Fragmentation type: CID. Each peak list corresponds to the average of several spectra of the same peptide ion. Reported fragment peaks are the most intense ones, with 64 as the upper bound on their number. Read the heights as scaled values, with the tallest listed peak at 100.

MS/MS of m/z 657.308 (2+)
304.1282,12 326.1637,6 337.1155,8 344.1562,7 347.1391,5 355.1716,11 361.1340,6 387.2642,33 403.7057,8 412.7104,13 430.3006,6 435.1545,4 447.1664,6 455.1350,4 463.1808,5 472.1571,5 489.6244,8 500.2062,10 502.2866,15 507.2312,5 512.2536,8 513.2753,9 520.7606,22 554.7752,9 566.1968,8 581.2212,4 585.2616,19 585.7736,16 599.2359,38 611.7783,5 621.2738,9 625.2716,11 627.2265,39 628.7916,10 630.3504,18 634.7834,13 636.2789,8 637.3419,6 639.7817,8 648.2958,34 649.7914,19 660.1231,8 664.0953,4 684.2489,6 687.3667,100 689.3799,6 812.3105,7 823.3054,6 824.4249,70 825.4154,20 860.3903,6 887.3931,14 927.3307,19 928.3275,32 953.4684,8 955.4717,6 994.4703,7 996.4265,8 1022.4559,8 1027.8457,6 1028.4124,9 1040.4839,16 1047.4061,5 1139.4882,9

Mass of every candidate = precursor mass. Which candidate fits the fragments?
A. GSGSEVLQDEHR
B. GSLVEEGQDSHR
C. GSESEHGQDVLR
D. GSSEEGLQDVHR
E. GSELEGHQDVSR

The peptide is GSESEHGQDVLR (C). Matches (b and y ions) = 3 for A, 3 for B, 17 for C, 7 for D and 5 for E.

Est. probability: 0.99
Marked peaks: 361.1340 [b4], 387.2642 [y3], 403.7057 [y7-H2O²⁺], 412.7104 [y7²⁺], 472.1571 [b5-H2O], 502.2866 [y4], 512.2536 [y9-NH3²⁺], 520.7606 [y9²⁺], 585.2616 [y10²⁺], 585.7736 [y10²⁺ iso1], 599.2359 [a6], 627.2265 [b6], 628.7916 [y11²⁺], 630.3504 [y5], 648.2958 [precursor-H2O²⁺], 684.2489 [b7], 687.3667 [y6], 812.3105 [b8], 824.4249 [y7], 825.4154 [y7 iso1], 927.3307 [b9], 953.4684 [y8], 1022.4559 [y9-H2O], 1040.4839 [y9], 1139.4882 [b11]